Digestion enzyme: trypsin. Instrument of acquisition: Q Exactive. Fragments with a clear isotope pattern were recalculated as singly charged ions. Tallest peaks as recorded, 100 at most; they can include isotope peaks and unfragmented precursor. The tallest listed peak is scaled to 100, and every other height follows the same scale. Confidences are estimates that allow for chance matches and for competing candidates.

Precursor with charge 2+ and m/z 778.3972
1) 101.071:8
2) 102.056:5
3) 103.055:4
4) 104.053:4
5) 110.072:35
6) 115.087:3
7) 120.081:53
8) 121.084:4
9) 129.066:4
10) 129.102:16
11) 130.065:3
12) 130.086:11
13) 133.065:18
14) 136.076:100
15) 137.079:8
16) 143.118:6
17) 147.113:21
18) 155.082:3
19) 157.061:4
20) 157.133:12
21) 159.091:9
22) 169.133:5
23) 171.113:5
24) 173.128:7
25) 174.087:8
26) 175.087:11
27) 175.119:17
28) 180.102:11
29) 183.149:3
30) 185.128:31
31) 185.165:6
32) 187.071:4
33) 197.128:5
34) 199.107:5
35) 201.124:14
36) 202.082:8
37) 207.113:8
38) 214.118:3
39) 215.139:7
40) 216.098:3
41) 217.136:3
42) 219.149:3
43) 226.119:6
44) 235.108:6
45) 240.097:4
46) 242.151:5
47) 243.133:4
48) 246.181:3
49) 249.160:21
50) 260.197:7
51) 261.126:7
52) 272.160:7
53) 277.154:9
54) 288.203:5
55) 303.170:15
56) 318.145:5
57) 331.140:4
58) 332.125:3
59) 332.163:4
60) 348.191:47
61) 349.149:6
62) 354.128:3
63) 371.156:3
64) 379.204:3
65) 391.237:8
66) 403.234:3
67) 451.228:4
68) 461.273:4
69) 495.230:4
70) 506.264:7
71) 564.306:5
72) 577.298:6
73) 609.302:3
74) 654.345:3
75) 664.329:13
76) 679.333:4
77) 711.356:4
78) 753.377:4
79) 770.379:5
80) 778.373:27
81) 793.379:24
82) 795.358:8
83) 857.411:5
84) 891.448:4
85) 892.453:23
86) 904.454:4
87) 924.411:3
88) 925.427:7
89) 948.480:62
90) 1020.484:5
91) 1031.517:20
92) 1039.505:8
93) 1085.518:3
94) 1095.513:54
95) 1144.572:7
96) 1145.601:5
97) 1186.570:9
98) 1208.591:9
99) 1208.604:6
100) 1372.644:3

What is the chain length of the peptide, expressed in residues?
It has 14 residues.

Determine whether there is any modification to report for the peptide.
Yes. To report: oxidation on M5.

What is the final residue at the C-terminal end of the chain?
K = lysine.

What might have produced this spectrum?
IAYLM(ox)GLNSADMLK (0.99)

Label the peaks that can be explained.
136.076 (imm Y), 948.480 (y_9+), 1095.513 (y_10+), 348.191 (b_3+), 185.128 (b_2+), 892.453 (b_8+), 249.160 (int(YL-CO)), 147.113 (y_1+), 1031.517 (y_10-CH4SO+), 129.102 (y_1-H2O+), 664.329 (y_6+), 157.133 (a_2+), 130.086 (y_1-NH3+), 277.154 (int(YL)), 202.082 (int(NS)), 137.079 (imm Y isotope), 391.237 (y_3+), 207.113 (int(AY-CO)), 174.087 (int(NS-CO)), 260.197 (y_2+), 506.264 (y_4+), 261.126 (int(LM(ox))), 143.118 (int(GL-CO)), 235.108 (int(AY)), 577.298 (y_5+), 1208.604 (y_11+), 318.145 (int(LM(ox)G)), 171.113 (int(GL)), 495.230 (int(AYLM(ox))), 104.053 (imm M), 461.273 (b_4+), 187.071 (int(AD))

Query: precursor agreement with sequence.
The calculated value is m/z 778.3966, and the resulting error is +0.8 ppm.